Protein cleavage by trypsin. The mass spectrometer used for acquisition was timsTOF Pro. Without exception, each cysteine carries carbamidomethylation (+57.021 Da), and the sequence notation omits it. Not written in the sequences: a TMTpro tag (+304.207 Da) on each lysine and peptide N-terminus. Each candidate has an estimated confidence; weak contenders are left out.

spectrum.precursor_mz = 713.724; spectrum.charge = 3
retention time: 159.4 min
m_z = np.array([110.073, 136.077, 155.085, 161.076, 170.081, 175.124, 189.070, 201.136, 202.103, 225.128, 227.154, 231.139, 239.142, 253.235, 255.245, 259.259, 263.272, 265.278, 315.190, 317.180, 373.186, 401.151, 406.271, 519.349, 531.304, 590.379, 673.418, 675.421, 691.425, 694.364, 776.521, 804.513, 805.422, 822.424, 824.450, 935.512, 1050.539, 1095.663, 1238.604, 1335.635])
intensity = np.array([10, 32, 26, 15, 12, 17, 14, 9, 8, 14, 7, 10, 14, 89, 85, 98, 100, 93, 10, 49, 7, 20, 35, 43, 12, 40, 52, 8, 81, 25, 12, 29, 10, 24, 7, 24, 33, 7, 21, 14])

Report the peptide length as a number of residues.
Residue count: 16.

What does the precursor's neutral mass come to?
2138.150 Da, found by subtracting 1.00728 from the m/z and multiplying the difference by 3.

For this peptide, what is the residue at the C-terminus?
It is arginine (R).

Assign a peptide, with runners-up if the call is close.
TLATLPGMDLQYVAWR
Posterior probability: 99%

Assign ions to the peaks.
immonium Y (136.077); internal PGMD (401.151); b2 (519.349); y4 (531.304); b3 (590.379); b4-H2O (673.418); b4 (691.425); y5 (694.364); a5 (776.521); b5 (804.513); y6 (822.424); y7 (935.512); y8 (1050.539); y10 (1238.604); y11 (1335.635)

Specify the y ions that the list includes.
y4, y5, y6, y7, y8, y10 and y11.

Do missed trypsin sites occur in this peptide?
Missed sites: 0.

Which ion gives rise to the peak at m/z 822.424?
Peak at m/z 822.424, assigned y6: the last 6 residues (QYVAWR), charge 1+.

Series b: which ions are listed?
b2, b3, b4 and b5.